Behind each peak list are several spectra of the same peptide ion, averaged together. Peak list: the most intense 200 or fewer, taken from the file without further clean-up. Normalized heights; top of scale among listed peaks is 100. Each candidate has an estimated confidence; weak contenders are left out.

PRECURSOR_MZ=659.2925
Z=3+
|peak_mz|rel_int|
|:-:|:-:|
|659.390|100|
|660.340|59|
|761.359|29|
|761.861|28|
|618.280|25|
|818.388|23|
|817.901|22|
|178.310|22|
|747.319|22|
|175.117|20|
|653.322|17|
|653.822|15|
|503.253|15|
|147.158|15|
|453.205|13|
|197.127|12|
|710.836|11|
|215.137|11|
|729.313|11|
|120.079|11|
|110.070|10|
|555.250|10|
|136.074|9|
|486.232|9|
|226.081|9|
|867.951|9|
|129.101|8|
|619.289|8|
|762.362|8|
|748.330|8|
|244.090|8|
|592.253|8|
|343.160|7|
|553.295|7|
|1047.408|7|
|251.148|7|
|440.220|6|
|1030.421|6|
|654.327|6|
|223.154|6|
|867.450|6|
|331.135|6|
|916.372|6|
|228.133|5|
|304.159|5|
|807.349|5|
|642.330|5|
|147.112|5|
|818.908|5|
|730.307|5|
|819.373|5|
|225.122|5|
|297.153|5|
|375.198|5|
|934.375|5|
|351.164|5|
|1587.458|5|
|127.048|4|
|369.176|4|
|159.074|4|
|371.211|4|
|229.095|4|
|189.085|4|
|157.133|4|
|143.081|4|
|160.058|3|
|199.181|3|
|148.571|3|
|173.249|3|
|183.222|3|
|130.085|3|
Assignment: E(pyro)IGNGFSELNDAEDQAER, 0.99
Mods: cyclisation to pyroglutamate on E1
Formula: C81H122N24O34
Calculated mass: 1974.8555 Da
Backbone bonds with an ion: 8 of 17
From protein: Lysine--tRNA ligase, heat inducible (lysU, P0A8N5)
Residues: 422-439
Protein's organism: Escherichia coli
Order not shown by the fragments: E1-I2, G3-G5, F6-A12
Marked peaks: imm(F) 120.079 | y1 175.117 | a2 197.127 | b2 225.122 | internal GNG 229.095 | y2 304.159 | internal LND 343.160 | y3 375.198 | b5 453.205 | y4-17 486.232 | y4 503.253 | y5 618.280 | y5 13C 619.289 | y6-18 729.313 | y6-18 13C 730.307 | y6 747.319 | y6 13C 748.330

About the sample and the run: In terms of species, the sample is from Escherichia coli. Spectra were acquired by HCD fragmentation.